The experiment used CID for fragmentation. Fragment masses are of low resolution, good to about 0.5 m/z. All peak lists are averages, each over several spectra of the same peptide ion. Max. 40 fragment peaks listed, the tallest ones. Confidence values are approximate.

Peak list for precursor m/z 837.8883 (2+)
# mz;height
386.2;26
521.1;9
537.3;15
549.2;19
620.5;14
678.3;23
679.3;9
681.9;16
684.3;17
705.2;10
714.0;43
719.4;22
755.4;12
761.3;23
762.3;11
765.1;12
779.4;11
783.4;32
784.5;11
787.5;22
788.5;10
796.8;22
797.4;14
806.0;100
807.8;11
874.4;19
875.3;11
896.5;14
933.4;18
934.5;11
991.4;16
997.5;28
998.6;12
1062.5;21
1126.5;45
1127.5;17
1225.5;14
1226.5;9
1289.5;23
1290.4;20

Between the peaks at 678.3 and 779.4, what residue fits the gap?
Measured gap 101.1 versus residue mass 101.0: a match to threonine (T).

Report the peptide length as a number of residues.
Residue count: 14.

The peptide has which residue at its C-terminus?
R, arginine.

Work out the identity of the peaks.
m/z 537.3: y5
m/z 684.3: y6
m/z 783.4: y7
m/z 896.5: y8
m/z 997.5: y9
m/z 1126.5: y10
m/z 1289.5: y11
m/z 714.0: y12^2
m/z 386.2: b3
m/z 549.2: b4
m/z 678.3: b5
m/z 779.4: b6
m/z 991.4: b8
m/z 761.3: b6-18
m/z 874.4: b7-18
m/z 679.3: b5 isotope
m/z 784.5: y7 isotope
m/z 875.3: b7-18 isotope
m/z 998.6: y9 isotope
m/z 1127.5: y10 isotope
m/z 1290.4: y11 isotope

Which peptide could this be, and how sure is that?
Q(pyro)HHYETIVM(ox)GASFR (near certain)

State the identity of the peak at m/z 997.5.
The peak at m/z 997.5 is y9: the last 9 residues (TIVMGASFR), charge 1+.